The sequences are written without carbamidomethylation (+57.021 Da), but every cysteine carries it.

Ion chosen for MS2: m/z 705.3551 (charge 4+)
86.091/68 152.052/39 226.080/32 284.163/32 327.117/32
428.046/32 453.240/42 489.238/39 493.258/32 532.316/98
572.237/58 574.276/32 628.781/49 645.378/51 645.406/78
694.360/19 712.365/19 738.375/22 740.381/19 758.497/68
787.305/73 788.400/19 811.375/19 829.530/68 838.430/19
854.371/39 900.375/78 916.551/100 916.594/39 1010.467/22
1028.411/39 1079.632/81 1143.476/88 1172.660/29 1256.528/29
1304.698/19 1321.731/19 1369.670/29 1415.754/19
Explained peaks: 532.316 = y_5, 645.406 = y_6, 758.497 = y_7, 829.530 = y_8, 916.551 = y_9, 1079.632 = y_10, 1321.731 = y_12, 787.305 = b_6, 900.375 = b_7, 1028.411 = b_8, 1143.476 = b_9, 572.237 = b_9++, 1256.528 = b_10, 628.781 = b_10++, 1304.698 = y_12-NH3
Possible identities: {"TVHCCELQDILQNQYSALITNIGK": 0.90}
Modified residues: only the fixed ones; Formula: C120H196N34O40S2; Cleavages seen: 12 of 23; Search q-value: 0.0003; Neutral mass: 2817.391 Da

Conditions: Sample origin: Escherichia coli. Conditions of this sample: extract: phosphopeptide enrichment. Cleavage enzyme: trypsin. Recorded on TripleTOF 5600.